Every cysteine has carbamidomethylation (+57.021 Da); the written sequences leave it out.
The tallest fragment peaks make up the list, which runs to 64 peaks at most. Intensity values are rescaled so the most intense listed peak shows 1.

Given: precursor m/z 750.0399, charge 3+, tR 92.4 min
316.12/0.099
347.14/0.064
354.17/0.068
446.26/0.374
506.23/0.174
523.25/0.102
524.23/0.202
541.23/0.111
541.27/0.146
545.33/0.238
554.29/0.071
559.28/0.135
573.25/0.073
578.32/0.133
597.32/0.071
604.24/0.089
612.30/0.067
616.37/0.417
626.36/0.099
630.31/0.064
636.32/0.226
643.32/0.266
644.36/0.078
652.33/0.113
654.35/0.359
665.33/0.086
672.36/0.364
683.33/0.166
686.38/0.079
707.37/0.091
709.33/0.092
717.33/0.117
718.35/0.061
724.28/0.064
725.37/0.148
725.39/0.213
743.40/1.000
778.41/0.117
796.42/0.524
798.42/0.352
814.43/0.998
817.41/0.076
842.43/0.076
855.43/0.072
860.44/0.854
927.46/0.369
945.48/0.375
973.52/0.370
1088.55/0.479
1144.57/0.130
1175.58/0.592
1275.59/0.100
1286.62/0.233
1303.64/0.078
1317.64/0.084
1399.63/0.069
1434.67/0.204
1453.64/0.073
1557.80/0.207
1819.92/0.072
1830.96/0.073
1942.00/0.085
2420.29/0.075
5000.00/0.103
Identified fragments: 446.26 [y4] | 545.33 [y5] | 616.37 [y6] | 860.44 [y8] | 973.52 [y9] | 1088.55 [y10] | 1434.67 [y13] | 559.28 [b5] | 672.36 [b6] | 743.40 [b7] | 814.43 [b8] | 1275.59 [b12] | 842.43 [y8-H2O] | 709.33 [y13-NH3++] | 354.17 [b3-NH3] | 541.27 [b5-H2O] | 654.35 [b6-H2O] | 725.39 [b7-H2O] | 796.42 [b8-H2O] | 644.36 [a6] | 316.12 [internal-DEA] | 347.14 [internal-AM[Oxidation]Q]
Proposed peptides: {"QLESTIAAM[Oxidation]QADLDEAVGELK": "high"}
PTMs: oxidation on M9; Theoretical neutral mass: 2247.0940 Da; Precursor error: +1.7 ppm; Observed mass: 2247.098 Da; Order not fixed by the main ion series: Q1-T5, M9-A11, D14-E15, G18-K21

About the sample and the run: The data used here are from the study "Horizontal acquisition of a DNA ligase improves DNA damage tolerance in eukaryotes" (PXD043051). Taxonomy: Adineta vaga. Conditions of this sample: material: whole animal soluble protein extract. Proteolytic enzyme: trypsin. Note that the instrument was timsTOF Pro.